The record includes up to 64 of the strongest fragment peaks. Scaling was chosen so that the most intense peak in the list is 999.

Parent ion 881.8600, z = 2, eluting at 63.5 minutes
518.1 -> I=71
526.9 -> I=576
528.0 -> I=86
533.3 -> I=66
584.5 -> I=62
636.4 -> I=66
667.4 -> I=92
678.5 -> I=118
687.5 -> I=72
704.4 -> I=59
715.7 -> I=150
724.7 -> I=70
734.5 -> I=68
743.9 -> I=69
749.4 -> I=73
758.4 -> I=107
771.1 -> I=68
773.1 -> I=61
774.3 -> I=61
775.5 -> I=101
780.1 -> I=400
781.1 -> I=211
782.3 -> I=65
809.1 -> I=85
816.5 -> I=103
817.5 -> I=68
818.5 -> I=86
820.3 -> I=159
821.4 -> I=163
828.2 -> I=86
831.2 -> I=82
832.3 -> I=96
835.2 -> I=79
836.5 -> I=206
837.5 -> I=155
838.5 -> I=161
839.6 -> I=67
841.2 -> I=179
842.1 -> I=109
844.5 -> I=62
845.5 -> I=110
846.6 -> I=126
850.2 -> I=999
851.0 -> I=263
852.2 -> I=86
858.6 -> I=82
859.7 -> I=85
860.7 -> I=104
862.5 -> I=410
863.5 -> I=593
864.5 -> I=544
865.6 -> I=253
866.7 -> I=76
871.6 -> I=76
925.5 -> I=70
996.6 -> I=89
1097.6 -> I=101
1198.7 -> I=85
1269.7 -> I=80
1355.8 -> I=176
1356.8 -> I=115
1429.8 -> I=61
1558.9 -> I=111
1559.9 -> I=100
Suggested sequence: M[+15.9949]WC[+57.0215]ATTANYDDDRK (prob. 0.90)
Monoisotopic mass: 1761.7087 Da; Mass error: -1.8 ppm; Share of listed intensity explained: 10%; Protein match: 72 kDa type IV collagenase (MMP2, P08253); Protein positions: 373-386
Fragment matches: 533.3 y4, 749.4 b6-H2O, 820.3 b7-H2O, 838.5 b7, 839.6 b7 isotope, 925.5 y7, 996.6 y8, 1097.6 y9, 1198.7 y10, 1269.7 y11

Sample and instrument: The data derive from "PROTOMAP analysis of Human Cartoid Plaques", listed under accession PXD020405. organism=Homo sapiens. The sample: material: carotid atherosclerotic plaque tissue; clinical group: carotid atherosclerosis; method: SDS-PAGE in-gel tryptic digest, label-free LC-MS/MS; fraction: gel band 8. Enzyme used for proteolysis: trypsin. Fragmentation technique: CID. Fragments were measured at unit resolution, so match them within 0.5 m/z.